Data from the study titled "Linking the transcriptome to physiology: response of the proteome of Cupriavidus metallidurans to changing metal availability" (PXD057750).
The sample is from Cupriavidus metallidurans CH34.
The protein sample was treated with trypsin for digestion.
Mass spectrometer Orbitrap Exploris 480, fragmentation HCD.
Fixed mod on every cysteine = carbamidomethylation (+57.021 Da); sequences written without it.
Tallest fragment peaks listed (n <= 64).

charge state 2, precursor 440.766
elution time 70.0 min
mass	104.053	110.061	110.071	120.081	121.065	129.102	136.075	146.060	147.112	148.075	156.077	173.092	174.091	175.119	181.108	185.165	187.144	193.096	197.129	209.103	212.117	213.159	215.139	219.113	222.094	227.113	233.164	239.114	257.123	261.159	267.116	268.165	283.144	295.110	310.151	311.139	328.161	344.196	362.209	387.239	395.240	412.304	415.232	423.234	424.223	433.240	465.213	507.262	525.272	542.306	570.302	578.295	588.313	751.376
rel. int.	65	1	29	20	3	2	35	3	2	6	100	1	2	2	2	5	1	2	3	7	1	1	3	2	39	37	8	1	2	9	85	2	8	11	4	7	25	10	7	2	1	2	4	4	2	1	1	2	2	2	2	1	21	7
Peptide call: LVNILAHT [good]
Explained intensity: 12%
Cleavages seen: 3 of 7
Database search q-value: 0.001
Organism: Cupriavidus metallidurans
Ion assignments:
110.071  imm. H
185.165  a2
212.117  y4-H2O^2
213.159  b2
239.114  y2-H2O
257.123  y2
310.151  y3-H2O
328.161  y3
423.234  y4-H2O